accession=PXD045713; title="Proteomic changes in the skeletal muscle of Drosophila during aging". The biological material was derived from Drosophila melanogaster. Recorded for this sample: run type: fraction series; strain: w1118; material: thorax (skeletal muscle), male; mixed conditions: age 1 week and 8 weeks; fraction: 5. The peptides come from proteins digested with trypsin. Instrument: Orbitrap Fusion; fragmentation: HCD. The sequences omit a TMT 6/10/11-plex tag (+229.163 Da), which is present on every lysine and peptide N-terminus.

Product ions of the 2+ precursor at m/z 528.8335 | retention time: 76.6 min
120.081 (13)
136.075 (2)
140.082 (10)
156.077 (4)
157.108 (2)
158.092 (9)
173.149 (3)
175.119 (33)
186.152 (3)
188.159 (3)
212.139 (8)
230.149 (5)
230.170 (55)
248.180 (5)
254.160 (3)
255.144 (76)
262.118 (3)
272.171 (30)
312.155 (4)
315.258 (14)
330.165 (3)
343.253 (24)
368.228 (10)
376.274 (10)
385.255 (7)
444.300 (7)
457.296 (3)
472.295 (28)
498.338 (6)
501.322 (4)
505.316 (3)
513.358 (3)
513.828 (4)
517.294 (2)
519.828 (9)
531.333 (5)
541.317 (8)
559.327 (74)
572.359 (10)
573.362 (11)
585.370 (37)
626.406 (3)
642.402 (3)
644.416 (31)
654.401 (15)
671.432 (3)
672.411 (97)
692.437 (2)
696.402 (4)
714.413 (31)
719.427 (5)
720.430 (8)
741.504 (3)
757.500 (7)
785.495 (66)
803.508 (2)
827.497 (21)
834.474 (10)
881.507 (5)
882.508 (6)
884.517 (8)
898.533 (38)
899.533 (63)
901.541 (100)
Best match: ILESLPR
Assignment confidence: probable
Modifications: only the fixed ones
Precursor error: -1.6 ppm
Backbone bonds with an ion: 4 of 6
Neutral mass: 1055.652 Da
Assigned peaks: b4 (672.411), y2-NH3 (255.144), b5 (785.495), tag ion (230.170), y1 (175.119), y6 (714.413), a4 (644.416), y2 (272.171), b1 (343.253), b4-H2O (654.401), a1 (315.258), y3-NH3 (368.228), y1-NH3 (158.092), parent-H2O²⁺ (519.828), a5 (757.500), y3 (385.255), LES-H2O internal (312.155), y6-H2O (696.402), LES internal (330.165), y2-H2O (254.160), y1-H2O (157.108)